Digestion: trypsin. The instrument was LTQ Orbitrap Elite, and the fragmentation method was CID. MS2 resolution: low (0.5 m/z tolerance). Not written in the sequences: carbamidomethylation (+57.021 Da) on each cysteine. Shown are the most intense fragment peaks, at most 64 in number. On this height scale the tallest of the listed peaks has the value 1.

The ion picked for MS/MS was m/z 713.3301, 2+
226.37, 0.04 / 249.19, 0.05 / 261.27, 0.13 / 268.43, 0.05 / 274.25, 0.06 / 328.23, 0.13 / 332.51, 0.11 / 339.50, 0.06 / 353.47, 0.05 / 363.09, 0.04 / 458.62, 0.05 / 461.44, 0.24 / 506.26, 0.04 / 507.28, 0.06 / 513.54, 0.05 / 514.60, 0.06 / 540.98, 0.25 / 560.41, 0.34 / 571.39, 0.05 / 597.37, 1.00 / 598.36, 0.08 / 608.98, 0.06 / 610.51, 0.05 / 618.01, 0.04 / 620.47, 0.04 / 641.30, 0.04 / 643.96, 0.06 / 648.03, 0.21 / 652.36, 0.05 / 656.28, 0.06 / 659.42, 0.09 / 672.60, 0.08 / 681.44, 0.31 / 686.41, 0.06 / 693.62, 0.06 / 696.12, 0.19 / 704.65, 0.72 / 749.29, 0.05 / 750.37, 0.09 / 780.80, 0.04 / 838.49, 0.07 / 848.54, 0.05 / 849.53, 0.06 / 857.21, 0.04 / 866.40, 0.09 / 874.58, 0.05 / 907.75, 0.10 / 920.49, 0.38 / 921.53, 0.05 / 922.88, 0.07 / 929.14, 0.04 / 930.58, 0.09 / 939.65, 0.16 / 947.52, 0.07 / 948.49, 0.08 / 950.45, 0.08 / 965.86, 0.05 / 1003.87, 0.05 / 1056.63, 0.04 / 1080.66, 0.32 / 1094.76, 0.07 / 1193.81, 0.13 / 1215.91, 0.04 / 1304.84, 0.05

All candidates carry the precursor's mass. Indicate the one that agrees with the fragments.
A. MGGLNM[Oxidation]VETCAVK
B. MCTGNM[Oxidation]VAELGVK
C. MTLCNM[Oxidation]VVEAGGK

Candidate C.

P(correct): 0.99
Explained peaks:
y3	261.27
b3-H2O	328.23
y4	332.51
y5	461.44
b4	506.26
y10++	540.98
y6	560.41
y11++	597.37
b5	620.47
y12++	648.03
y7	659.42
parent-H2O++	704.65
b6-H2O	749.29
b6-NH3	750.37
a7	838.49
b7-H2O	848.54
b7-NH3	849.53
b7	866.40
y9	920.49
y9 iso1	921.53
b8-H2O	947.52
b8-NH3	948.49
y10	1080.66
b9	1094.76
y11	1193.81